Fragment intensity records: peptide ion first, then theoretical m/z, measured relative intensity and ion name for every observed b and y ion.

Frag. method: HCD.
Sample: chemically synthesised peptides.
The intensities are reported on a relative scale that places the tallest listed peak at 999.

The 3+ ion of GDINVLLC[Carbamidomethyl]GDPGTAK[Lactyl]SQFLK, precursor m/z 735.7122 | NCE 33
147.113 358 y1+
173.056 63 b2+
260.197 229 y2+
268.166 31 y4++
286.140 220 b3+
400.183 208 b4+
407.265 171 y3+
411.740 58 y6++
447.258 39 y7++
499.251 388 b5+
535.324 90 y4+
574.819 671 y10++
612.335 265 b6+
622.356 538 y5+
632.333 39 y11++
725.419 100 b7+
822.472 495 y6+
893.509 559 y7+
899.936 87 b17++
942.471 36 b9+
994.557 204 y8+
1051.578 310 y9+
1148.631 999 y10+
1263.658 61 y11+
1320.679 165 y12+

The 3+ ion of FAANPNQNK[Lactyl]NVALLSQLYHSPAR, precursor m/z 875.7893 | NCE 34
175.119 284 y1+
219.113 838 b2+
246.156 27 y2+
284.154 62 y5++
290.150 363 b3+
343.209 373 y3+
404.193 216 b4+
422.227 33 y7++
430.241 572 y4+
529.773 123 y9++
567.300 502 y5+
586.315 83 y10++
615.289 43 b6+
635.812 46 b11++
642.857 92 y11++
671.331 28 b12++
678.375 146 y12++
727.909 66 y13++
730.363 639 y6+
743.347 46 b7+
784.931 131 y14++
843.447 335 y7+
857.390 47 b8+
884.989 99 y15++
942.010 118 y16++
971.506 355 y8+
1006.040 130 y17++
1057.506 45 b9+
1058.538 999 y9+
1063.061 78 y18++
1111.587 440 y19++
1168.609 53 y20++
1171.622 588 y10+
1239.646 147 y22++
1284.706 418 y11+
1341.655 58 b12+
1355.743 639 y12+
1454.811 163 y13+
1568.854 200 y14+
1768.970 46 y15+

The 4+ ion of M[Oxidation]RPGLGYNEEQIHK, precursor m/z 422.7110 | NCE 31
147.113 999 y1+
229.613 12 b4++
284.172 269 y2+
304.144 85 b2+
327.682 20 y5++
373.181 68 y9+++
396.197 4 b7++
397.256 95 y3+
449.225 171 y7++
458.218 665 b4+
462.233 50 y12+++
514.267 46 y13+++
530.757 67 y8++
559.267 409 y9++
571.302 147 b5+
582.261 18 b10++
615.809 9 y10++
628.324 98 b6+
654.357 278 y5+
692.846 15 y12++
783.400 70 y6+
791.387 84 b7+
897.442 141 y7+
1117.527 13 y9+

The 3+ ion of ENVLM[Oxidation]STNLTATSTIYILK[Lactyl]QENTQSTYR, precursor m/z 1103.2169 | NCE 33
175.119 918 y1+
244.093 354 b2+
338.182 999 y2+
343.161 278 b3+
905.403 374 b8+
1018.487 92 b9+
1126.512 93 y9+
1291.620 149 b12+

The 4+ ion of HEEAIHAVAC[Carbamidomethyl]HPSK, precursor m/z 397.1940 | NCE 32
147.113 756 y1+
166.102 577 y3++
234.098 14 b4++
234.145 616 y2+
234.632 55 y4++
267.109 351 b2+
314.647 12 y5++
331.198 999 y3+
336.168 407 y9+++
350.166 175 y6++
359.169 757 b6++
394.688 797 b7++
396.151 67 b3+
397.541 126 y11+++
399.700 146 y7++
419.193 172 b11+++
435.219 543 y8++
467.188 514 b4+
468.257 107 y4+
479.741 294 b9++
480.554 121 b13+++
503.748 222 y9++
559.756 73 b10++
560.290 26 y10++
580.273 654 b5+
595.809 15 y11++
628.285 103 b11++
628.287 103 y5+
699.324 172 y6+
717.331 20 b6+
788.369 15 b7+
798.393 34 y7+
887.437 74 b8+
958.474 15 b9+
1118.505 33 b10+

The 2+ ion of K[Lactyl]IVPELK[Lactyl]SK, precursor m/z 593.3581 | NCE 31
147.113 178 y1+
234.145 102 y2+
314.207 749 b2+
413.276 330 b3+
434.261 164 y3+
436.758 19 y7++
520.305 50 b8++
547.345 168 y4+
639.371 97 b5+
676.388 13 y5+
773.440 999 y6+
872.509 619 y7+
985.593 32 y8+

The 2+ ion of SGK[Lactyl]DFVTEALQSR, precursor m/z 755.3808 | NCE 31
145.061 49 b2+
175.119 143 y1+
262.151 164 y2+
345.177 512 b3+
390.210 159 y3+
460.204 260 b4+
503.294 106 y4+
574.331 214 y5+
607.272 142 b5+
624.809 8 b11++
683.354 11 y11++
703.373 228 y6+
706.341 93 b6+
804.421 999 y7+
807.388 23 b7+
903.489 498 y8+
936.431 7 b8+
1007.468 16 b9+
1050.558 435 y9+
1120.552 1 b10+
1165.585 480 y10+
1248.611 3 b11+

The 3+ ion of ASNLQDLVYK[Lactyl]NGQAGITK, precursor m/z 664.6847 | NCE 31
147.113 283 y1+
159.076 126 b2+
248.160 682 y2+
273.119 325 b3+
361.245 82 y3+
386.203 168 b4+
418.266 269 y4+
489.303 333 y5+
494.775 73 y9++
514.262 186 b5+
576.306 188 y10++
617.362 117 y6+
625.841 45 y11++
629.289 344 b6+
674.383 639 y7+
742.373 219 b7+
788.426 999 y8+
841.441 220 b8+
917.489 25 y16++
988.542 330 y9+
1004.505 99 b9+
1151.605 308 y10+
1250.674 37 y11+

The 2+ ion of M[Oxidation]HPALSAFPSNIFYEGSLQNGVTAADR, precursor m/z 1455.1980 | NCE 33
175.119 324 y1+
285.102 999 b2+
453.191 498 b4+
566.276 299 b5+
871.413 249 b8+
1188.597 362 y12+
1627.771 290 y15+

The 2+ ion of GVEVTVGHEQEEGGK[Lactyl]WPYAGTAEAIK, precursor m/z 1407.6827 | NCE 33
147.113 102 y1+
157.097 43 b2+
260.197 100 y2+
286.140 98 b3+
331.234 83 y3+
385.208 69 b4+
460.277 80 y4+
486.256 86 b5+
531.314 82 y5+
689.383 188 y7+
760.420 200 y8+
779.405 112 b8+
908.447 77 b9+
923.483 81 y9+
1020.536 607 y10+
1036.506 78 b10+
1165.548 141 b11+
1206.615 152 y11+
1215.582 70 y22++
1294.591 94 b12+
1408.634 999 b14+
1608.750 149 b15+
1649.817 76 y15+
1794.829 163 b16+

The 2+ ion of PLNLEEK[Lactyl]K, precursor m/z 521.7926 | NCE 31
147.113 610 y1+
211.144 698 b2+
303.161 7 y4++
325.187 376 b3+
347.229 702 y2+
416.724 11 y6++
438.271 48 b4+
476.271 312 y3+
605.314 303 y4+
718.398 705 y5+
832.441 999 y6+
896.472 48 b7+
945.525 710 y7+

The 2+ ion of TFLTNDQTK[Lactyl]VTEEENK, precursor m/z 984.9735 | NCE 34
147.113 162 y1+
249.123 999 b2+
261.156 306 y2+
362.207 173 b3+
390.198 146 y3+
519.241 282 y4+
648.284 201 y5+
749.331 603 y6+
848.400 324 y7+
921.431 61 b8+
1048.516 143 y8+
1149.563 206 y9+

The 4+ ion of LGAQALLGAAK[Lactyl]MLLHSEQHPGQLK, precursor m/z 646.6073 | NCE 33
147.113 77 y1+
171.113 339 b2+
242.150 228 b3+
260.197 58 y2+
370.208 99 b4+
441.246 181 b5+
445.277 49 y4+
512.265 66 y9++
542.330 754 y5+
554.330 169 b6+
573.307 40 y14+++
580.794 188 y10++
596.986 52 y15+++
620.665 69 y16+++
637.336 71 y11++
639.672 129 y17+++
677.367 143 y18+++
679.389 49 y6+
693.878 179 y12++
759.398 365 y13++
775.411 89 b22+++
807.447 92 y7+
859.456 189 y14++
866.509 40 b10+
894.975 351 y15++
930.493 159 y16++
936.490 55 y8+
959.004 999 y17++
1015.546 426 y18++
1023.522 261 y9+
1072.088 130 y19++
1107.607 107 y20++
1160.581 233 y10+
1162.613 63 b22++
1273.665 119 y11+
1386.749 89 y12+
1517.789 54 y13+